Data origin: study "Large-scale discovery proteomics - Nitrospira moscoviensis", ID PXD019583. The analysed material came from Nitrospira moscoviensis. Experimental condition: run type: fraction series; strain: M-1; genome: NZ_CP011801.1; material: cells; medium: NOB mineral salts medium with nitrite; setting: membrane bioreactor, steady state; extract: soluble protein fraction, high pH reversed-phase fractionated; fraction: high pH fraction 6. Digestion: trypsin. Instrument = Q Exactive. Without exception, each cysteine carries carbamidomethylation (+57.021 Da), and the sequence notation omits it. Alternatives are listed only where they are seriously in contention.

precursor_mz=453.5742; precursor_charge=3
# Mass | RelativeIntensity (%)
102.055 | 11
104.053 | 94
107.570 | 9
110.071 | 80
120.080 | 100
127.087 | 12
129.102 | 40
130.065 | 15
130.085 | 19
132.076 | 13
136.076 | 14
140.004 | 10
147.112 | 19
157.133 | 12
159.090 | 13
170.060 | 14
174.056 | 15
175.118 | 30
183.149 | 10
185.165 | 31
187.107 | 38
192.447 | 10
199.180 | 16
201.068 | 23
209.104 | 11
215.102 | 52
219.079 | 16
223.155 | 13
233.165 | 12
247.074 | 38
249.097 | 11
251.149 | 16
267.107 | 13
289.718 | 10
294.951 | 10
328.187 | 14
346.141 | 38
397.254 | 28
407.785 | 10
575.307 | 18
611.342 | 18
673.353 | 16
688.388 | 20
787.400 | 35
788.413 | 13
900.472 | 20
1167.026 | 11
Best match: MDVIINFEHLK
Assignment confidence: 99%
Mods: none
Molecular formula: C62H99N15O17S
Theoretical neutral mass: 1357.7064 Da
Precursor error: -4.1 ppm
Bond coverage: 5 of 10
From protein: Radical SAM (Modular protein) (NITMOv2_0404, A0A0K2G7C9)
Taxon: Nitrospira moscoviensis
Order not shown by the fragments: M1-D2, N6-E8, H9-L10
Peak labels:
* 147.112 = y1
* 397.254 = y3
* 787.400 = y6
* 247.074 = b2
* 346.141 = b3
* 129.102 = y1-H2O
* 130.085 = y1-NH3
* 219.079 = a2
* 187.107 = internal DV-CO
* 215.102 = internal DV
* 223.155 = internal HL-CO
* 249.097 = internal EH-H2O
* 251.149 = internal HL
* 267.107 = internal EH
* 328.187 = internal DVI
* 102.055 = immonium E
* 104.053 = immonium M
* 110.071 = immonium H
* 120.080 = immonium F